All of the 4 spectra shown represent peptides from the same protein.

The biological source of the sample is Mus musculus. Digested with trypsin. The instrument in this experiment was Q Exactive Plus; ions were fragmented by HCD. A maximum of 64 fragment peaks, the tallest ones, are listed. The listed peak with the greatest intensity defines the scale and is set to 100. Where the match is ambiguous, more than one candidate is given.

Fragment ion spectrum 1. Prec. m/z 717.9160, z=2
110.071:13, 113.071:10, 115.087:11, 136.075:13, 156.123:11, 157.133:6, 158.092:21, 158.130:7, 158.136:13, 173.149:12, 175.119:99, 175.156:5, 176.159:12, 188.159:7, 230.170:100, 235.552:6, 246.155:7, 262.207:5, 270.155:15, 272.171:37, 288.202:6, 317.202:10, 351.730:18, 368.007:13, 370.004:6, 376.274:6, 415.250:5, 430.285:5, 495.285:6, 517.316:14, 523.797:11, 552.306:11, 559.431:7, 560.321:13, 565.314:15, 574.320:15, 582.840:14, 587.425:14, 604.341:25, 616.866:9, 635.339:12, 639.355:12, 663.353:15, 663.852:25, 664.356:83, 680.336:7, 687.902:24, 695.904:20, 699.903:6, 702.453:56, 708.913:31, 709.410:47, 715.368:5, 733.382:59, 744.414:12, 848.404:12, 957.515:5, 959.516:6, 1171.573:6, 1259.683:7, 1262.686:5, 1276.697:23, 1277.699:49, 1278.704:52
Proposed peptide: (+229.16)-K(+229.16)DEGTGTLR - 99%
Peak labels:
230.170 → intact tag
175.119 → y1+
733.382 → y7+
702.453 → b2+
709.410 → precursor-NH3++
708.913 → precursor-H2O++
604.341 → y6+
158.092 → y1-NH3+
565.314 → b7-H2O++
574.320 → b7++
587.425 → b1+
848.404 → y8+
523.797 → b6++
559.431 → a1+
288.202 → y2+
495.285 → b5++
715.368 → y7-H2O+

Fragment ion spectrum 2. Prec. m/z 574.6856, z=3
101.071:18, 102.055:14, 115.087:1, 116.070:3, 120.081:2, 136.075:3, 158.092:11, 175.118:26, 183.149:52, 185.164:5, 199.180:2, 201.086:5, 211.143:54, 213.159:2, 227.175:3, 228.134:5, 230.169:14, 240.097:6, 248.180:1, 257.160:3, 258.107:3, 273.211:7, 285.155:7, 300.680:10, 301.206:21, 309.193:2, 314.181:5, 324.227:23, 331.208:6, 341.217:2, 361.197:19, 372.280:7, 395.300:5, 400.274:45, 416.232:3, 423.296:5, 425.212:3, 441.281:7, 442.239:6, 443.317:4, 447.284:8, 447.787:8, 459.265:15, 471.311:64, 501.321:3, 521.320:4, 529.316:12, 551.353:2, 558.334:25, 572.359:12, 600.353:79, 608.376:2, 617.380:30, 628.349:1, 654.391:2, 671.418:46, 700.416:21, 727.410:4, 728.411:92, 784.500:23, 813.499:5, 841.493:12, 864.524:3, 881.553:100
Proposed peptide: (+229.16)-AVAEQIPLLVQGVR - 99%
Peak labels:
881.553 → y8+
728.411 → b5+
600.353 → b4+
471.311 → b3+
211.143 → internal-IP
183.149 → internal-IP-CO
671.418 → y6+
400.274 → b2+
175.118 → y1+
558.334 → y5+
784.500 → y7+
324.227 → internal-IPL
700.416 → a5+
301.206 → b1+
101.071 → immonium Q
459.265 → y4+
102.055 → immonium E
230.169 → intact tag
841.493 → b6+
572.359 → a4+
158.092 → y1-NH3+
441.281 → y8++
273.211 → a1+
285.155 → internal-VQG
372.280 → a2+
240.097 → internal-EQ-H2O
331.208 → y3+
442.239 → y4-NH3+
423.296 → internal-PLLV
813.499 → a6+
228.134 → internal-VQ
185.164 → internal-LV-CO
201.086 → internal-AE
314.181 → y3-NH3+
443.317 → a3+
227.175 → internal-LL
257.160 → y2-NH3+
864.524 → y8-NH3+
258.107 → internal-EQ
199.180 → internal-LL-CO
654.391 → y6-NH3+
213.159 → internal-LV
551.353 → internal-PLLVQ
341.217 → internal-LVQ
608.376 → internal-PLLVQG

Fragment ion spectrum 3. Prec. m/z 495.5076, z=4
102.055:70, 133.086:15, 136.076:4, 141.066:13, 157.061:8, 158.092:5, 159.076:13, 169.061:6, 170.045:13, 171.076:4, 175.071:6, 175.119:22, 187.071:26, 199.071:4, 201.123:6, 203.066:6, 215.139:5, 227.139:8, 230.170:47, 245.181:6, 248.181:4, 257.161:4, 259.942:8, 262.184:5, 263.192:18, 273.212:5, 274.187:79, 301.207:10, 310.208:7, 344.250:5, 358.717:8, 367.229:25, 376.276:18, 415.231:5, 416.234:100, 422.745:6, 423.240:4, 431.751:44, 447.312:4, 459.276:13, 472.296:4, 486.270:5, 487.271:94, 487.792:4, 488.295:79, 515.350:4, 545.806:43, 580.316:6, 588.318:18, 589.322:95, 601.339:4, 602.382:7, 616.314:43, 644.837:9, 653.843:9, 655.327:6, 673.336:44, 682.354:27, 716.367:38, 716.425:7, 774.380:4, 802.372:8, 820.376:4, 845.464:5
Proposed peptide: (+229.16)-ADAEGESDLENSRK(+229.16) - 99%
Peak labels:
416.234 → b2+
589.322 → y8++
487.271 → b3+
488.295 → y6++
102.055 → immonium E
230.170 → intact tag
673.336 → b5+
431.751 → y5++
545.806 → y7++
616.314 → b4+
682.354 → y10++
187.071 → internal-DA
367.229 → y4++
376.276 → y1+
588.318 → a4+
159.076 → internal-DA-CO
459.276 → a3+
301.207 → b1+
644.837 → y9-H2O++
653.843 → y9++
358.717 → y4-NH3++
802.372 → b6+
716.425 → y4-NH3+
602.382 → y3-NH3+
310.208 → y3++
655.327 → b5-H2O+
422.745 → y5-H2O++
580.316 → y8-H2O++
203.066 → internal-SD
175.071 → internal-SD-CO
273.212 → a1+
845.464 → y5-NH3+
774.380 → a6+
423.240 → y5-NH3++
515.350 → y2-NH3+

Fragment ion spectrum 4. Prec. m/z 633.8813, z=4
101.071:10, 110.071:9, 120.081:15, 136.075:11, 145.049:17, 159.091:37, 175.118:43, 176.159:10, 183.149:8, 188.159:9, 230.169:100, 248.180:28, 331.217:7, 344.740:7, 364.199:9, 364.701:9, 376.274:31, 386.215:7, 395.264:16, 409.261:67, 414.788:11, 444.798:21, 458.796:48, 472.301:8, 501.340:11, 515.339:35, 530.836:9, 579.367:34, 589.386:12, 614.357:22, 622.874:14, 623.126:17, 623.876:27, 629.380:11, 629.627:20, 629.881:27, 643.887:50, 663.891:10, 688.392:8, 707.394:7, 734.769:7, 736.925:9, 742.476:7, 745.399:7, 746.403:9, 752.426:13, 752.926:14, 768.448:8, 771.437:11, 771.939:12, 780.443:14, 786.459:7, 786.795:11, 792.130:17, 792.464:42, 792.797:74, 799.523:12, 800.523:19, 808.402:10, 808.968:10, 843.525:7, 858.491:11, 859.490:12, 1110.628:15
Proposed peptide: (+229.16)-TK(+229.16)EVIQEWSLTNIK(+229.16)R - 99%
Peak labels:
230.169 → intact tag
409.261 → b3++
643.887 → b7++
458.796 → b4++
175.118 → y1+
159.091 → immonium W
515.339 → b5++
579.367 → b6++
629.881 → precursor-NH3++++ 13C
623.876 → y8++
629.627 → precursor-NH3++++
752.926 → y10++ 13C
780.443 → b9++
752.426 → y10++
771.939 → b9-H2O++ 13C
629.380 → precursor-H2O++++
771.437 → b9-H2O++
786.795 → b14+++
808.968 → y11++
101.071 → immonium Q
736.925 → b8++
530.836 → y7++
688.392 → y9++
734.769 → y14+++
742.476 → y4-NH3+
331.217 → b1+
344.740 → b2++
843.525 → y5-NH3+

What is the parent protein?
Talin-1 (Tln1, P26039).